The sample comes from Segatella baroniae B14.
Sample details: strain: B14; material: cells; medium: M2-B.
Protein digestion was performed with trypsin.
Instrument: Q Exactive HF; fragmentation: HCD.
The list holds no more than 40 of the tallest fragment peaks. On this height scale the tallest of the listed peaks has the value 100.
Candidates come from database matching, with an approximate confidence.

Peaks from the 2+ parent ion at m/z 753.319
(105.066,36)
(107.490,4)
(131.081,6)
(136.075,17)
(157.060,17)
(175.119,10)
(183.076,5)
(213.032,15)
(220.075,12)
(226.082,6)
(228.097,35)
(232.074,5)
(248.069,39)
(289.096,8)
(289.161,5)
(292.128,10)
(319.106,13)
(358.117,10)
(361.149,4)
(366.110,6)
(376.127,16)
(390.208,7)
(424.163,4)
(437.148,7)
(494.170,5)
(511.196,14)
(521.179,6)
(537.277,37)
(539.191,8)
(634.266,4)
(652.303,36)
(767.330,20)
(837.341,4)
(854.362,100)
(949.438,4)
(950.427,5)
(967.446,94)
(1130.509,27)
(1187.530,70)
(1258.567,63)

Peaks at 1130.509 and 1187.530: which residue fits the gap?
Between the peaks lies a gap of 57.021, matching glycine (G), for which the residue mass is 57.021.

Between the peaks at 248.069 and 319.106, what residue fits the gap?
The match is alanine (A): gap 71.037, residue mass 71.037.

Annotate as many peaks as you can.
| m/z | ion |
|---|---|
| 175.119 | y1 +R |
| 289.161 | y2 +N |
| 390.208 | y3 +T |
| 537.277 | y4 +F |
| 652.303 | y5 +D |
| 767.330 | y6 +D |
| 854.362 | y7 +S |
| 967.446 | y8 +L |
| 1130.509 | y9 +Y |
| 1187.530 | y10 +G |
| 1258.567 | y11 +A |
| 248.069 | b2 +SC[Carbamidomethyl] |
| 319.106 | b3 +A |
| 376.127 | b4 +G |
| 539.191 | b5 +Y |
| 837.341 | y7-NH3 |
| 949.438 | y8-H2O |
| 950.427 | y8-NH3 |
| 358.117 | b4-H2O |
| 521.179 | b5-H2O |
| 634.266 | b6-H2O |
| 220.075 | a2 |
| 511.196 | a5 |
| 232.074 | internal C[Carbamidomethyl]A |
| 289.096 | internal C[Carbamidomethyl]AG |
| 292.128 | internal AGY |
| 136.075 | imm(Y) |

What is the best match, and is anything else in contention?
SC[Carbamidomethyl]AGYLSDDFTNR
Match probability: 99%

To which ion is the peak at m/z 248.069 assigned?
Identity of m/z 248.069: b2 - the first 2 residues (SC), charge 1+.

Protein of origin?
Endopeptidase PepO (pepO, D8DUH8), residues 309 to 321.

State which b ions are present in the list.
b2, b3, b4 and b5.